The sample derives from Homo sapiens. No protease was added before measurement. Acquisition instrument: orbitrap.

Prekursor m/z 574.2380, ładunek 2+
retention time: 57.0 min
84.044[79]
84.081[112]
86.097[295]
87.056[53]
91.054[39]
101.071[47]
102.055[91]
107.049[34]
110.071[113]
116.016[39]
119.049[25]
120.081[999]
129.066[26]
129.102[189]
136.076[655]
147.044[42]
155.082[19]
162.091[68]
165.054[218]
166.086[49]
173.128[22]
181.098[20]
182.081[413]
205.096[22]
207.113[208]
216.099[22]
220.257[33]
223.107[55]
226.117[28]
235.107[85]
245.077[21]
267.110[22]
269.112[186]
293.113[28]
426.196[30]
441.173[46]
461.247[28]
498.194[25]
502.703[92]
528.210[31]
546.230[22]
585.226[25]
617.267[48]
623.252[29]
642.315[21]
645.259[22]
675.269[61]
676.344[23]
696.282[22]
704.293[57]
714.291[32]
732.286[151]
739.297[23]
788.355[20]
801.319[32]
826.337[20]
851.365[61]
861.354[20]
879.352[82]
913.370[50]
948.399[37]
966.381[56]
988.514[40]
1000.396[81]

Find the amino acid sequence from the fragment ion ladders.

The neutral mass of the precursor (m/z 574.2380, 2+) is 1146.461 Da.

From a start of water plus a proton (19.018), the y ions read from the C-terminal end:
y1 182.081: +163.063 = Y
y2 269.112: +87.031 = S
y? 739.297: +470.185 = a gap of unknown composition
y? 826.337: +87.040 = S
y? 913.370: +87.033 = S
y? 1000.396: +87.026 = S
From the last y ion up to MH+: 147.07 = F

Beginning at a proton (1.007), read the b ions from the N-terminus:
b2 235.107: +234.100 = maybe A + Y, or F + S, or H + P; order not shown
b? 546.230: +311.123 = a gap of unknown composition
b? 675.269: +129.039 = E
b? 732.286: +57.017 = G
b? 879.352: +147.066 = F
b? 966.381: +87.029 = S
From the last b ion to the whole peptide (MH+, less water): 163.08 = Y

Across the two ladders, b 546.230 to the complement of y 739.297: 137.05 = H

The sequence assigned to this spectrum is FSSSHEGFSY, and its computed mass is 1146.462 Da.

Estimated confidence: high
Peak identities:
y(1) 182.08
y(2) 269.11
y(6) 739.30
y(7) 826.34
y(8) 913.37
y(9) 1000.40
b(2) 235.11
b(5) 546.23
b(6) 675.27
b(7) 732.29
b(8) 879.35
b(9) 966.38
b(5)-H2O 528.21
b(7)-H2O 714.29
b(8)-H2O 861.35
b(9)-H2O 948.40
a(2) 207.11
a(7) 704.29
a(8) 851.37
internal GF 205.10
internal HE 267.11
internal SSHE 441.17
Imm-E-H2O 84.04
Imm-E 102.06
Imm-H 110.07
Imm-F 120.08
Imm-Y 136.08